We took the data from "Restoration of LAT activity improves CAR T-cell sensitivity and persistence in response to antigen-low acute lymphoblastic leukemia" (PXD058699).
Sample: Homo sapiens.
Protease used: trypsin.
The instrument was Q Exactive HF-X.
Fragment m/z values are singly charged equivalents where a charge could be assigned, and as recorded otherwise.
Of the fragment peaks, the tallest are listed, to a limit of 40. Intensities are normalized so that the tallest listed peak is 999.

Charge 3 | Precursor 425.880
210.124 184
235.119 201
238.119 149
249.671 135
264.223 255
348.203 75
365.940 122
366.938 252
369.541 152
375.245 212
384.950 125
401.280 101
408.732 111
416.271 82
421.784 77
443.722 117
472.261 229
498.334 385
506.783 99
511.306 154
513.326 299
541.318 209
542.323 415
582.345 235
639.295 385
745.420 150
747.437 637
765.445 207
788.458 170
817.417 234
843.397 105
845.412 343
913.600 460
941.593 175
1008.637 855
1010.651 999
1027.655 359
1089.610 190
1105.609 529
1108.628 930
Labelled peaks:
1010.651 → y9-H3PO4+
1108.628 → y9+
913.600 → y8-H3PO4+
498.334 → y4+
513.326 → b5-H3PO4+
264.223 → y2+
238.119 → b3-H3PO4+
249.671 → y4++
401.280 → y3+
421.784 → y7-H3PO4++
348.203 → internal PHI
Ranked matches:
1. S(+79.97)PAR(+6.02)IS(+79.97)PHIK(+4.03): 0.99
PTMs: phosphorylation on S1, a heavy SILAC label on R4, phosphorylation on S6 and a SILAC label on K10 | Elemental formula: C43[13C]6H82[2H]4N16O19P2 | Monoisotopic mass: 1274.6183 Da | Explained intensity: 35% | Cleavages seen: 4 of 9 | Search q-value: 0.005 | From protein: AT-rich interactive domain-containing protein 4A (ARID4A, P29374) | Protein positions: 1140-1149 | Stretches of unproven order: P2-S6, I9-K10